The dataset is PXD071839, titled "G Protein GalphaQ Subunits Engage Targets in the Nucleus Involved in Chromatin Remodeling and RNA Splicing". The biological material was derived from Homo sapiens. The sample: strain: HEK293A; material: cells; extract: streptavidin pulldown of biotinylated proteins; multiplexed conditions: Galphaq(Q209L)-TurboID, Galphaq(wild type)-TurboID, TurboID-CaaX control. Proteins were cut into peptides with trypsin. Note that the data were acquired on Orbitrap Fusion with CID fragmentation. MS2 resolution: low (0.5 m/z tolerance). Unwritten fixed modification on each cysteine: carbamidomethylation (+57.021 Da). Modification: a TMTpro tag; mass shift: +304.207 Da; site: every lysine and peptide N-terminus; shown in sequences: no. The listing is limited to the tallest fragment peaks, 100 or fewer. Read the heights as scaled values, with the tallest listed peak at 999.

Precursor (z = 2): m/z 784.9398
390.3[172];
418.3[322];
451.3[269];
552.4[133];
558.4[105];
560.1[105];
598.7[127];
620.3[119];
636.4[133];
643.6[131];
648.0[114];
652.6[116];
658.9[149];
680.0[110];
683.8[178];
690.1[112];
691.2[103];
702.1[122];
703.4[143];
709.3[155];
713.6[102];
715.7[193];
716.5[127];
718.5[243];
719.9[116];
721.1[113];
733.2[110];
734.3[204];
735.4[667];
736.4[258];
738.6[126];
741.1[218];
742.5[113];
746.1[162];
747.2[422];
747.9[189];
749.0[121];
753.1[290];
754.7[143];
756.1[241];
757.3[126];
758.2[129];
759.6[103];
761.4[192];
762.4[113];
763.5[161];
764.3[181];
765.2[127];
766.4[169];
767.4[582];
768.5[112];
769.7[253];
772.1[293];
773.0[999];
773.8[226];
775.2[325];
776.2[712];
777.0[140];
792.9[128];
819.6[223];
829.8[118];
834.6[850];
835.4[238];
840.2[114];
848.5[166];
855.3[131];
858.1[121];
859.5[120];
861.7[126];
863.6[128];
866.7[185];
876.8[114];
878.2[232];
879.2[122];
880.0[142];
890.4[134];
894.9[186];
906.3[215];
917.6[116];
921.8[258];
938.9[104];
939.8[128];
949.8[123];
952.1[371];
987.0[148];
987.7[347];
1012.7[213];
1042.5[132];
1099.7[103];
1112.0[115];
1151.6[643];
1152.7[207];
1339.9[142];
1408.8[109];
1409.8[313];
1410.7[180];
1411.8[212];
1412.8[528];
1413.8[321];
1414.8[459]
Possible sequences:
  IAMDILNYVGR, probability 90%
Monoisotopic mass: 1567.8717 Da
Precursor error: -4.2 ppm
Matched intensity: 21%
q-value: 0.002
Observed mass: 1567.865 Da
Order not shown by the fragments: A2-M3, L6-R11
Ion assignments: {"834.6": "y7", "1151.6": "y10", "418.3": "b1", "620.3": "b3", "735.4": "b4", "848.5": "b5", "390.3": "a1", "776.2": "parent-H2O^2", "736.4": "b4+i", "835.4": "y7+i", "1152.7": "y10+i"}